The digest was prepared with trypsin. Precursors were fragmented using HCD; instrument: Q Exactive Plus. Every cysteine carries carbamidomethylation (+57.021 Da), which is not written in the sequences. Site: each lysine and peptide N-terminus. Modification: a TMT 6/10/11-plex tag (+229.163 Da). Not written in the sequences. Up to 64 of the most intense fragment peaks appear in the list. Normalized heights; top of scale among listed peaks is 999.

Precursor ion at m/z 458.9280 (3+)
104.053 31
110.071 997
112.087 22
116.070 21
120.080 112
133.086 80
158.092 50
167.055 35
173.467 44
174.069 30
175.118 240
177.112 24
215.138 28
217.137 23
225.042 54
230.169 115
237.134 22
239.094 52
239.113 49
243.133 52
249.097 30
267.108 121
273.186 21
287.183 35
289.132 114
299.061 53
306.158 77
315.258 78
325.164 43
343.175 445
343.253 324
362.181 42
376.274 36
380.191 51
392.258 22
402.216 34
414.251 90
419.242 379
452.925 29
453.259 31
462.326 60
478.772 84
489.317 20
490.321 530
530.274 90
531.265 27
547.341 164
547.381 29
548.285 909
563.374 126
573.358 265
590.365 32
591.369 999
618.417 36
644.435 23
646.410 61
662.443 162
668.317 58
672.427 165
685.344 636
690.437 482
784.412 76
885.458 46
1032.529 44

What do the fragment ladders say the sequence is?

The 3+ precursor ion, m/z 458.9280, has neutral mass 1373.762 Da.

y-ion series, C-terminus onward, starting at 19.018 (water plus a proton):
y1 175.118: +156.100 = R
y2 306.158: +131.040 = M
y3 419.242: +113.084 = L/I
y4 548.285: +129.043 = E
y5 685.344: +137.059 = H
y6 784.412: +99.068 = V
y7 885.458: +101.046 = T
y8 1032.529: +147.071 = F
How far from the last y ion to MH+? 342.24 = L/I with the terminal +229.16

With a proton (1.007) as the starting point, the b ladder from the N-terminus reads:
b1 343.253: +342.246 = L/I with the terminal +229.16
b2 490.321: +147.068 = F
b3 591.369: +101.048 = T
b4 690.437: +99.068 = V

LFTVHELMR, calculated mass 1373.769 Da, is the peptide that was matched. Caveat: nothing in these steps tells L from I.

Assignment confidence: 0.99
Peak annotations: y1 +R 175.118, y2 +M 306.158, y3 +L 419.242, y4 +E 548.285, y5 +H 685.344, y5++ 343.175, y6 +V 784.412, y7 +T 885.458, y8 +F 1032.529, b1 +L 343.253, b2 +F 490.321, b3 +T 591.369, b4 +V 690.437, b5++ +H 414.251, b6++ +E 478.772, y1-NH3 158.092, y2-NH3 289.132, y3-NH3 402.216, y4-H2O 530.274, y5-NH3 668.317, b3-H2O 573.358, b4-H2O 672.427, a1 315.258, a2 462.326, a3 563.374, a4 662.443, precursor-H2O+++ 452.925, int. EL-CO 215.138, int. VH 237.134, int. HE-CO 239.113, int. EL 243.133, int. HE-H2O 249.097, int. HE 267.108, int. HEL-H2O 362.181, int. HEL 380.191, M immonium 104.053, H immonium 110.071, R-NH3 immonium 112.087, F immonium 120.080, whole tag 230.169, precursor-H2O+++ isotope 453.259